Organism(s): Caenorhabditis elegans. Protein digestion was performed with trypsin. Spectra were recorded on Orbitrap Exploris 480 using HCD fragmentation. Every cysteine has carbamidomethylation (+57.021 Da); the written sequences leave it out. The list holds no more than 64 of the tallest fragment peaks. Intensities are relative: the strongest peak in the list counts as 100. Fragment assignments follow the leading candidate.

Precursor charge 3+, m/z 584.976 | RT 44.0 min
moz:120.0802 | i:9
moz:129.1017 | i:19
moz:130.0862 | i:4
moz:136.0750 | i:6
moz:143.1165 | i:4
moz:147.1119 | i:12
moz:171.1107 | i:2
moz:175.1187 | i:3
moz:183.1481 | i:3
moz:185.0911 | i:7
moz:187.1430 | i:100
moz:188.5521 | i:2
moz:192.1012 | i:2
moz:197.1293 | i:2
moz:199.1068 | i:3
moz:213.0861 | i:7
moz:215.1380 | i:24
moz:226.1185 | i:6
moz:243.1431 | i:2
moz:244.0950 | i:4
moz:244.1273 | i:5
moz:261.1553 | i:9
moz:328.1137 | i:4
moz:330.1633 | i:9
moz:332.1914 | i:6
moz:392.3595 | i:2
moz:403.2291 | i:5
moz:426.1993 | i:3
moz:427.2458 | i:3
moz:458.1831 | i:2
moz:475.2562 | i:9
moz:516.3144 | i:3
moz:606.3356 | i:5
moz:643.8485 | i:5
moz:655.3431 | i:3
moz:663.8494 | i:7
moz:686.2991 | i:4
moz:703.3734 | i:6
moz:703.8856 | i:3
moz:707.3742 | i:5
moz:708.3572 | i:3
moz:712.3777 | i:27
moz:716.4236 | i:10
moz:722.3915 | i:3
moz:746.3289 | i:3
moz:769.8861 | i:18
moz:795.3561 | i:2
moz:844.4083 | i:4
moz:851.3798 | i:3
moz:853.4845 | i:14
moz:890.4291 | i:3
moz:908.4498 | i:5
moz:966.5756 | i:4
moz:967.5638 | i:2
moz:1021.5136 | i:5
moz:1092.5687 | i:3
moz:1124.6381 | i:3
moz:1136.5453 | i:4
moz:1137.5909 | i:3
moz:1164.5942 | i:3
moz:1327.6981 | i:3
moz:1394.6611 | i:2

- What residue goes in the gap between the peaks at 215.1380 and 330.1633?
  The difference is 115.0253, which corresponds to aspartate (D), residue mass 115.0269.

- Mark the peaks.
  y1 147.1119
y2 261.1553
y3 332.1914
y4 403.2291
y5 516.3144
y7 716.4236
y8 853.4845
y8^2 427.2458
y9 966.5756
y11 1124.6381
y12^2 606.3356
y13^2 663.8494
y14^2 712.3777
y14^3 475.2562
y15^2 769.8861
b2 215.1380
b3 330.1633
y1-18 129.1017
y1-17 130.0862
y2-18 243.1431
y2-17 244.1273
y13-17^2 655.3431
y14-18^2 703.3734
b2-18 197.1293
a2 187.1430
internal DP-28 185.0911
internal DP 213.0861
internal DPD 328.1137
internal PDSSA 458.1831

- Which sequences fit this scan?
  - TLDPDSSALHSLLAANK (prob. 0.99)